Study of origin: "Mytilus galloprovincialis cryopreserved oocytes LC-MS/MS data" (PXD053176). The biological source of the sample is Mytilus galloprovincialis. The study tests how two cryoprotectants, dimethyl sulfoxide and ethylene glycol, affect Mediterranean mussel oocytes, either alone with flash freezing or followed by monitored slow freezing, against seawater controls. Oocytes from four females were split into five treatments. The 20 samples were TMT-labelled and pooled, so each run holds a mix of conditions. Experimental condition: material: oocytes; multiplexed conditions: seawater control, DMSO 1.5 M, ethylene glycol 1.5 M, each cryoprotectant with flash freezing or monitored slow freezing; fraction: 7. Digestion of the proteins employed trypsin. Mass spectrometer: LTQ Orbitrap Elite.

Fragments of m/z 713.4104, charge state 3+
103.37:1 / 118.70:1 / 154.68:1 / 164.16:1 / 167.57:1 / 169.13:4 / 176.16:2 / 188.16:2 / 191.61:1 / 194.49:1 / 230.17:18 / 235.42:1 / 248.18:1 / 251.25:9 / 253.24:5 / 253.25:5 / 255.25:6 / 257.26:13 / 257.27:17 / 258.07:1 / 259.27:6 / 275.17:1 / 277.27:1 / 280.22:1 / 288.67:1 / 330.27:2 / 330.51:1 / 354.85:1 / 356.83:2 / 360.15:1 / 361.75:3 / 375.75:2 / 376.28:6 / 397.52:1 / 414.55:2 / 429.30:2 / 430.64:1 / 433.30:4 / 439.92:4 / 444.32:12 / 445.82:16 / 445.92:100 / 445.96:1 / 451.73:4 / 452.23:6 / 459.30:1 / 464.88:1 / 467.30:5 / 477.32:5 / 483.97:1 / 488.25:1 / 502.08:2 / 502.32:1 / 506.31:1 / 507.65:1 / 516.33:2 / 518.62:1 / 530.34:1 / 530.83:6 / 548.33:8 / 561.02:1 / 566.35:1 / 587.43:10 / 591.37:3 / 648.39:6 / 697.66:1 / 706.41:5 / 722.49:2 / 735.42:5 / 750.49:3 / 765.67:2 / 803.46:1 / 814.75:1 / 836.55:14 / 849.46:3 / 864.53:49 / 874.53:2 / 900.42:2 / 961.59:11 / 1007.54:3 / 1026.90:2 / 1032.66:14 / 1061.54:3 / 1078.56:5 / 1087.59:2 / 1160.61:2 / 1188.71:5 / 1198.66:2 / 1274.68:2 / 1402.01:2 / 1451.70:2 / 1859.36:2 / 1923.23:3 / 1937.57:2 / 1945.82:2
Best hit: [TMT6plex]-K[TMT6plex]YNPVAGTNSGNTK[TMT6plex], 99%
PTMs: a TMT 6/10/11-plex tag on the N-terminus, a TMT 6/10/11-plex tag on K1 and a TMT 6/10/11-plex tag on K14; Monoisotopic mass: 2137.2100 Da; Precursor error: -0.3 ppm; Share of listed intensity explained: 34%; Bonds covered: 13 of 13; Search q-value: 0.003; Organism: Mytilus galloprovincialis
Explained peaks: 376.28 is y1 +K[TMT6plex] | 477.32 is y2 +T | 591.37 is y3 +N | 648.39 is y4 +G | 735.42 is y5 +S | 849.46 is y6 +N | 1007.54 is y8 +GT | 1078.56 is y9 +A | 1274.68 is y11 +PV | 587.43 is b1 +[TMT6plex]-K[TMT6plex] | 750.49 is b2 +Y | 375.75 is b2^2+ | 864.53 is b3 +N | 961.59 is b4 +P | 530.83 is b5^2+ +V | 566.35 is b6^2+ +A | 1188.71 is b7 +G | 1061.54 is y9-NH3 | 1160.61 is y10-NH3 | 722.49 is a2 | 836.55 is a3 | 360.15 is internal GTNS | 230.17 is intact tag